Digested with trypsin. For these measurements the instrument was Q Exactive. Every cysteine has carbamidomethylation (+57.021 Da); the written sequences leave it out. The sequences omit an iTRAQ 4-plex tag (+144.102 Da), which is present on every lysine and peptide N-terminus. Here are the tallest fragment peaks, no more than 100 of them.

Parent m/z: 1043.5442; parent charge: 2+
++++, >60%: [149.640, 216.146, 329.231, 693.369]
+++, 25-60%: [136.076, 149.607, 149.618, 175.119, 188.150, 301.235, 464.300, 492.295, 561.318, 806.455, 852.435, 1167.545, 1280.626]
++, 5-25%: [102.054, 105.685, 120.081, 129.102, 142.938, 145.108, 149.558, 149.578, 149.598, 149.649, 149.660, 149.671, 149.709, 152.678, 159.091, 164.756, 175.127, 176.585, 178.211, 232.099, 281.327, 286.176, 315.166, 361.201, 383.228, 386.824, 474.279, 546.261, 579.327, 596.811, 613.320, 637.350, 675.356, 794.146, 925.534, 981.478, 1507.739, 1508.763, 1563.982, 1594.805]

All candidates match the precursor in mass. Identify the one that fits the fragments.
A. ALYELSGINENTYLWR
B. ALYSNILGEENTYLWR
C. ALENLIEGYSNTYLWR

Choose B, ALYSNILGEENTYLWR. The counts of b and y ions that match are 10 for A, 16 for B and 7 for C.

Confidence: almost certain
Fragment ions: imm E at 102.054 | imm Y at 136.076 | whole tag at 145.108 | imm W at 159.091 | y1 at 175.119 | a1 at 188.150 | b1 at 216.146 | a2 at 301.235 | int. SNI at 315.166 | b2 at 329.231 | y2 at 361.201 | a3 at 464.300 | y3 at 474.279 | b3 at 492.295 | b4-H2O at 561.318 | b4 at 579.327 | y4 at 637.350 | b5-H2O at 675.356 | b5 at 693.369 | b6 at 806.455 | y6 at 852.435 | y7 at 981.478 | y9 at 1167.545 | y10 at 1280.626 | y12 at 1507.739 | y13 at 1594.805